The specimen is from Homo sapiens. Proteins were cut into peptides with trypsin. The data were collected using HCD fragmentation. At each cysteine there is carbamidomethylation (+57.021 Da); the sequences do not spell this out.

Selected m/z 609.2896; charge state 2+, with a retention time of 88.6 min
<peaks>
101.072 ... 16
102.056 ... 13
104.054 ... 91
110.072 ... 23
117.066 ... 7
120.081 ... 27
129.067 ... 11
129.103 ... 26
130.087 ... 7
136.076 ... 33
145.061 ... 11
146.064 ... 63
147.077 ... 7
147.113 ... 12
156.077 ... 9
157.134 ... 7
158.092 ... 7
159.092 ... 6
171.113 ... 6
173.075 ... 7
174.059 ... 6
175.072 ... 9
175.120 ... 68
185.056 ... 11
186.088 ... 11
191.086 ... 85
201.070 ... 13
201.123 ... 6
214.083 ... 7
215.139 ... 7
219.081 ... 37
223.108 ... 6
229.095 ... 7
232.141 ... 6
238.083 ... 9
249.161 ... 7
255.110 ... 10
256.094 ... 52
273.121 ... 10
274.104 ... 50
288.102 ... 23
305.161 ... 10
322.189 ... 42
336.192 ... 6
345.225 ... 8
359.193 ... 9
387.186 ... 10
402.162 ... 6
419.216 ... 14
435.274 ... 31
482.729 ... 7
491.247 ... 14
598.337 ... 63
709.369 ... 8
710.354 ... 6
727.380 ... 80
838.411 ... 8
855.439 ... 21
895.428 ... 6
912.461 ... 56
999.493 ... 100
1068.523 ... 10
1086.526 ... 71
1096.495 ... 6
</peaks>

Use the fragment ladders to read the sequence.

The neutral mass is 1216.565 Da for the 2+ precursor at m/z 609.2896.

y ladder, starting at 19.018 for water plus a proton, read from the C-terminus:
y1 175.120: +156.102 = R
y2 322.189: +147.069 = F
y3 435.274: +113.085 = L/I
y4 598.337: +163.063 = Y
y5 727.380: +129.043 = E
y6 855.439: +128.059 = Q
y7 912.461: +57.022 = G
y8 999.493: +87.032 = S
y9 1086.526: +87.033 = S
MH+ exceeds the last y ion by 131.05, corresponding to M

matched_peptide = MSSGQEYLFR; calculated_mass = 1216.555 Da. Caveat: nothing in these steps tells L from I.

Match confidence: 0.99
Fragment matches: 999.49 = y8, 104.05 = imm. M, 191.09 = a2, 727.38 = y5, 1086.53 = y9, 175.12 = y1, 598.34 = y4, 912.46 = y7, 322.19 = y2, 219.08 = b2, 136.08 = imm. Y, 435.27 = y3, 120.08 = imm. F, 288.10 = b3-18, 855.44 = y6, 101.07 = imm. Q, 491.25 = y8-18(2+), 419.22 = y6-18(2+), 102.06 = imm. E, 201.07 = b2-18, 186.09 = int(GQ), 145.06 = int(SG), 273.12 = int(SGQ), 255.11 = int(SGQ-18), 305.16 = y2-17, 1068.52 = y9-18, 175.07 = int(SS), 709.37 = y5-18, 838.41 = y6-17, 147.08 = int(SS-28), 158.09 = y1-17, 117.07 = int(SG-28), 402.16 = int(SGQE), 710.35 = y5-17, 895.43 = y7-17